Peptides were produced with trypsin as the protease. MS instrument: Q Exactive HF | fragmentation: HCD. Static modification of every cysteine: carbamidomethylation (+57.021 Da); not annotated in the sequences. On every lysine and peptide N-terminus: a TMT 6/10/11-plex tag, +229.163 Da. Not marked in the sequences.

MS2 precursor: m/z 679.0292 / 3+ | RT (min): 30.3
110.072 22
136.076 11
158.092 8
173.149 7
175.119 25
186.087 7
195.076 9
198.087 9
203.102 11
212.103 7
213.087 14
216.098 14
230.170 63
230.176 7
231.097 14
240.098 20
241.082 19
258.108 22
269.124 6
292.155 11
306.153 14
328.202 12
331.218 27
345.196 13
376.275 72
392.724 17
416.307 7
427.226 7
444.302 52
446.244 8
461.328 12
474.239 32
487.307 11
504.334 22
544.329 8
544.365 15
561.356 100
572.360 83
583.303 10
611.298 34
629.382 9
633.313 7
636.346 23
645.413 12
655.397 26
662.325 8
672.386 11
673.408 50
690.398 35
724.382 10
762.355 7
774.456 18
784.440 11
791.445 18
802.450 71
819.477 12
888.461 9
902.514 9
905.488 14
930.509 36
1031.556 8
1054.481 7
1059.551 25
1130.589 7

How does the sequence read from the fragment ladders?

The neutral mass calculated from the precursor m/z 679.0292 and charge 3+ is 2034.066 Da.

y series from the C-terminal end, starting value H2O + H+ (19.018):
y1 376.275: +357.257 = K(+229.16)
y2 504.334: +128.059 = Q
y3 561.356: +57.022 = G
y4 690.398: +129.042 = E
y5 791.445: +101.047 = T
y6 905.488: +114.043 = N
How far from the last y ion to MH+? 1129.59 = an open gap

Beginning at a proton (1.007), read the b ions from the N-terminus:
b1 331.218: +330.211 = T with the terminal +229.16
b2 444.302: +113.084 = L/I
b3 572.360: +128.058 = Q
b4 673.408: +101.048 = T
b5 802.450: +129.042 = E
b6 930.509: +128.059 = Q
b7 1059.551: +129.042 = E
b8 1130.589: +71.038 = A

The matched sequence, TLQTEQEANTEGQK, has a theoretical mass of 2034.064 Da. Caveat: nothing in these steps tells L from I.

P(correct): 99%
Explained peaks: int(AN-CO) = 158.09, int(AN) = 186.09, int(NT-H2O) = 198.09, int(TE-CO) = 203.10, int(TE-H2O) = 213.09, int(NT) = 216.10, tag ion = 230.17, int(TE) = 231.10, int(EQ-H2O) = 240.10, int(EQ) = 258.11, b1 = 331.22, y1 = 376.28, a2 = 416.31, b2 = 444.30, y2-NH3 = 487.31, y2 = 504.33, y3-NH3 = 544.33, a3 = 544.37, y3 = 561.36, b3 = 572.36, a4 = 645.41, b4-H2O = 655.40, y4-H2O = 672.39, b4 = 673.41, y4 = 690.40, a5 = 774.46, b5-H2O = 784.44, y5 = 791.45, b5 = 802.45, y6-NH3 = 888.46, a6 = 902.51, y6 = 905.49, b6 = 930.51, a7 = 1031.56, b7 = 1059.55, b8 = 1130.59